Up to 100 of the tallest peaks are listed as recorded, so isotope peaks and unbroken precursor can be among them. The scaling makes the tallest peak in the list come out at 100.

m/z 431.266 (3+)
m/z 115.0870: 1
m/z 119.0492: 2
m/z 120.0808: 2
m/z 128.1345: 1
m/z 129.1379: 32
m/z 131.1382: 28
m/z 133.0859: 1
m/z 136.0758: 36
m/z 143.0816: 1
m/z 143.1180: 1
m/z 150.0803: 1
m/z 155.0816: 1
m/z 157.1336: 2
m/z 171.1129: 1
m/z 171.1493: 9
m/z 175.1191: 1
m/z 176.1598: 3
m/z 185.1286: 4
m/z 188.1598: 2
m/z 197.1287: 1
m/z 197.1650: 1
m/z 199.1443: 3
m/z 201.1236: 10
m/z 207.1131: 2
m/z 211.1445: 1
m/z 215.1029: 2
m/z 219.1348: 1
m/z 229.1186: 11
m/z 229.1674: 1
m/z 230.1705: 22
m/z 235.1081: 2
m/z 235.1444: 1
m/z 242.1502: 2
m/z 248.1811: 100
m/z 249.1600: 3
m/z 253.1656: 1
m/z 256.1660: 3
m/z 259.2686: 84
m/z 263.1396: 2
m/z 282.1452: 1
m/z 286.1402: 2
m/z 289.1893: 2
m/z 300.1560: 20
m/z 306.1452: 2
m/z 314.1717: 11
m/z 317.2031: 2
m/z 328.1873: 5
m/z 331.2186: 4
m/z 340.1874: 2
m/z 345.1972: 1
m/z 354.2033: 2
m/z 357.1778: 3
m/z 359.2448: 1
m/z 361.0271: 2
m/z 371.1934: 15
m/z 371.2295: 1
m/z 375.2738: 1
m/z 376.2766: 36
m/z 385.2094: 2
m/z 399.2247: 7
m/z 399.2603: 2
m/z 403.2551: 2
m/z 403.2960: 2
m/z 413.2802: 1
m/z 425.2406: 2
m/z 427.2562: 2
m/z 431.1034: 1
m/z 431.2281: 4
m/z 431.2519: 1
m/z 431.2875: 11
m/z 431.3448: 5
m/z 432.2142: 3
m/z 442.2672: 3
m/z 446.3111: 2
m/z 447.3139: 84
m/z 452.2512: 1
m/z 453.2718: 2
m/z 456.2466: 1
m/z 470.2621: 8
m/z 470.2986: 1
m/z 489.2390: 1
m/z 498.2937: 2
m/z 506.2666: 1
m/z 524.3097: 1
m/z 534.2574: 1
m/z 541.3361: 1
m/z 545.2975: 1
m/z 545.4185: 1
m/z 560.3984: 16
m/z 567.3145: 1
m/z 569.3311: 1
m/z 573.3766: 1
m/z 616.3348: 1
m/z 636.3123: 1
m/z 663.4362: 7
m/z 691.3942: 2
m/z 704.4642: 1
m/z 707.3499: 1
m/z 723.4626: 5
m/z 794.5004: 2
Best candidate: VVDLAAYIAK(+229.16) (secure, 99%)
PTMs: a TMT 6/10/11-plex tag on K10; Backbone bonds with an ion: 8 of 9; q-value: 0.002; Taxon: Bacillus subtilis; Neutral mass: 1290.776 Da
Fragment annotation: 447.3139 y_2, 376.2766 y_1, 136.0758 imm(Y), 129.1379 reporter ion, 131.1382 reporter ion, 230.1705 tag ion, 300.1560 internal DLA, 560.3984 y_3, 371.1934 internal DLAA, 314.1717 b_3, 171.1493 a_2, 399.2247 internal VDLA, 723.4626 y_4, 328.1873 internal VDL, 256.1660 internal LAA, 199.1443 b_2, 306.1452 internal AAY, 794.5004 y_5, 498.2937 b_5, 427.2562 b_4, 399.2603 a_4, 569.3311 b_6, 470.2986 a_5, 128.1345 reporter ion, 541.3361 a_6

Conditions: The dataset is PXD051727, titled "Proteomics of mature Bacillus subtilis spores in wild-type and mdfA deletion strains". Taxon: Bacillus subtilis PY79. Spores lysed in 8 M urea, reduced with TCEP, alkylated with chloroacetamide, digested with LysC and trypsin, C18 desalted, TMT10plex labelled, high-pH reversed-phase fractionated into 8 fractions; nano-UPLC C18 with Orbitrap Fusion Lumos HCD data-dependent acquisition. The protein sample was treated with trypsin for digestion.